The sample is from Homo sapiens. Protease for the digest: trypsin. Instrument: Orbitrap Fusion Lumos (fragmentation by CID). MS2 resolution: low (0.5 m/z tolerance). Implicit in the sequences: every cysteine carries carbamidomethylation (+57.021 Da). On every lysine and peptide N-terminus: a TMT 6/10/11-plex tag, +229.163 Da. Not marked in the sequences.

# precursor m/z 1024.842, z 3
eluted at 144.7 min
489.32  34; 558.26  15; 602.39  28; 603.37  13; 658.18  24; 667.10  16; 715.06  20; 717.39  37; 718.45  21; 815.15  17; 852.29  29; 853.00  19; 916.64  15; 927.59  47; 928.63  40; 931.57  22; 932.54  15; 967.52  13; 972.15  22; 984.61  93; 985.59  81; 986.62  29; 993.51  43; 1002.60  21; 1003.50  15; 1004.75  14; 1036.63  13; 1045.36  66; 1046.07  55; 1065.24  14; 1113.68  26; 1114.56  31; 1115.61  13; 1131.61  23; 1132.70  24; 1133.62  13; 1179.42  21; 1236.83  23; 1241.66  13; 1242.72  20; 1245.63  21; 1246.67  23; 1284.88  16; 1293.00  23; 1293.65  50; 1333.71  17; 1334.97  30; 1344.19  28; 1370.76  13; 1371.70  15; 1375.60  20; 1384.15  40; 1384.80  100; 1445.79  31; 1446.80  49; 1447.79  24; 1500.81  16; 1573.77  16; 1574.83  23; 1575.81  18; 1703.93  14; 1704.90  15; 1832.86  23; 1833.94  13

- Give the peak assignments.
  {"y9": 984.61, "b16^2": 1045.36, "y8": 927.59, "y6": 717.39, "y4": 489.32, "b8-NH3": 1114.56, "b11": 1445.79, "b13^2": 852.29, "y5": 602.39, "y10": 1113.68, "b21^2": 1293.00, "b8": 1131.61, "b6": 931.57, "b7": 1002.60, "y6 iso1": 718.45, "b9": 1245.63, "b12": 1573.77, "b6 iso1": 932.54, "b14^2": 916.64, "b7 iso1": 1003.50, "b3": 558.26, "y12": 1370.76, "b8-NH3 iso1": 1115.61, "y5 iso1": 603.37, "y11": 1241.66}

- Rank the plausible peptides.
  SIQMNQAENSLQEEQEGPLDLTVNR - almost certain

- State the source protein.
  Ligand-dependent nuclear receptor corepressor-like protein (LCORL, Q8N3X6), residues 195 to 219.